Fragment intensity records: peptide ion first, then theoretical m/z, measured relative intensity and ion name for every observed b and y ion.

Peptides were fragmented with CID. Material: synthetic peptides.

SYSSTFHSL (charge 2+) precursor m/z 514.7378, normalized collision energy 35
219.1339	3	y2
251.1026	38	b2
252.1343	4	y4(2+)
338.1347	9	b3
356.1928	4	y3
389.6901	1	y7(2+)
425.1667	2	b4
449.1905	10	b8(2+)
471.2218	2	y8(2+)
503.2613	11	y4
526.2144	1	b5
604.3090	8	y5
673.2828	2	b6
691.3409	17	y6
778.3730	100	y7
810.3417	4	b7
897.3737	1	b8

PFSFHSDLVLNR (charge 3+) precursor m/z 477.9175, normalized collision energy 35
245.1284	10	b2
289.1619	6	y2
308.6476	16	b5(2+)
332.1605	2	b3
352.1635	16	b6(2+)
402.2459	47	y3
408.7323	4	y7(2+)
409.6770	47	b7(2+)
466.2191	61	b8(2+)
501.3144	37	y4
515.7533	14	b9(2+)
550.7960	6	y9(2+)
594.3120	100	y10(2+)
614.3984	24	y5
616.2878	8	b5
629.3168	14	b11(2+)
667.8462	80	y11(2+)
729.4254	16	y6
816.4574	20	y7
818.3468	4	b7
931.4308	6	b8

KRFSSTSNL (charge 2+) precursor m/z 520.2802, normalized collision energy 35
285.2033	50	b2
303.6715	5	b5(2+)
333.1768	25	y3
354.1954	25	b6(2+)
397.7114	40	b7(2+)
432.2718	75	b3
434.2245	25	y4
519.3038	5	b4
606.3358	45	b5
608.2886	5	y6
707.3835	80	b6
755.3570	30	y7
794.4155	100	b7
908.4584	35	b8
911.4581	50	y8

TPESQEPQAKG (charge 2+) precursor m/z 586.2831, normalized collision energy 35
199.1077	9	b2
204.1343	9	y2
275.1714	10	y3
328.1503	11	b3
379.1956	1	y7(2+)
403.2299	3	y4
415.1823	7	b4
422.7116	2	y8(2+)
487.2329	3	y9(2+)
500.2827	95	y5
535.7593	100	y10(2+)
543.2409	12	b5
548.7671	6	b10(2+)
629.3253	24	y6
672.2835	51	b6
757.3839	17	y7
769.3363	3	b7
844.4159	51	y8
897.3948	20	b8
968.4319	42	b9
973.4585	29	y9
1070.5112	2	y10

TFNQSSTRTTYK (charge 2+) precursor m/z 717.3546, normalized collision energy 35
249.1234	9	b2
310.1761	15	y2
363.1663	4	b3
411.2238	11	y3
461.7225	23	b8(2+)
491.2249	6	b4
512.2715	17	y4
536.2751	13	y9(2+)
562.7702	11	b10(2+)
578.2569	6	b5
593.2966	100	y10(2+)
644.3018	21	b11(2+)
665.2889	4	b6
666.8307	38	y11(2+)
668.3726	28	y5
769.4203	13	y6
856.4523	38	y7
922.4377	21	b8
943.4843	72	y8
1023.4854	11	b9
1071.5430	23	y9
1124.5331	43	b10
1185.5858	23	y10
1287.5964	38	b11

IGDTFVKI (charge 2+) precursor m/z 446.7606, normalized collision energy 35
132.1019	8	y1
171.1128	25	b2
260.1969	57	y2
286.1397	20	b3
359.2653	33	y3
361.7078	2	y6(2+)
381.2133	23	b7(2+)
387.1874	17	b4
390.2185	14	y7(2+)
506.3337	31	y4
534.2559	14	b5
607.3813	28	y5
633.3243	59	b6
722.4083	64	y6
761.4192	55	b7
779.4298	100	y7

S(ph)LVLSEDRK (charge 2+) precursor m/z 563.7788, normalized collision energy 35
281.0897	5	b2
303.2139	74	y2
317.6614	1	y5(2+)
374.2034	10	y6(2+)
380.1581	80	b3
418.2408	17	y3
423.7376	51	y7(2+)
480.2797	55	y8(2+)
493.2422	8	b4
547.2834	15	y4
580.2742	2	b5
634.3155	63	y5
709.3168	2	b6
747.3995	100	y6
824.3438	13	b7
846.4680	8	y7
980.4448	5	b8

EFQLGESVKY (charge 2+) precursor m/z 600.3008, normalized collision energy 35
182.0812	28	y1
277.1183	5	b2
310.1761	51	y2
405.1768	13	b3
409.2445	11	y3
462.2453	11	y8(2+)
496.2766	58	y4
509.7638	47	b9(2+)
518.2609	14	b4
535.7795	8	y9(2+)
575.2824	4	b5
625.3192	12	y5
682.3406	100	y6
704.3250	20	b6
791.3570	5	b7
795.4247	42	y7
890.4254	28	b8
923.4833	18	y8
1018.5204	62	b9

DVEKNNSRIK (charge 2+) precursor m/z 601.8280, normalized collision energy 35
215.1026	8	b2
260.1969	2	y2
309.1901	1	y5(2+)
344.1452	4	b3
350.6667	2	b6(2+)
366.2116	6	y6(2+)
416.2980	3	y3
430.2591	38	y7(2+)
472.2402	13	b4
494.7803	37	y8(2+)
503.3300	9	y4
528.7753	13	b9(2+)
544.3146	100	y9(2+)
586.2831	16	b5
617.3729	13	y5
700.3260	2	b6
731.4158	53	y6
787.3581	4	b7
859.5108	13	y7
943.4592	6	b8
988.5534	6	y8
1056.5432	4	b9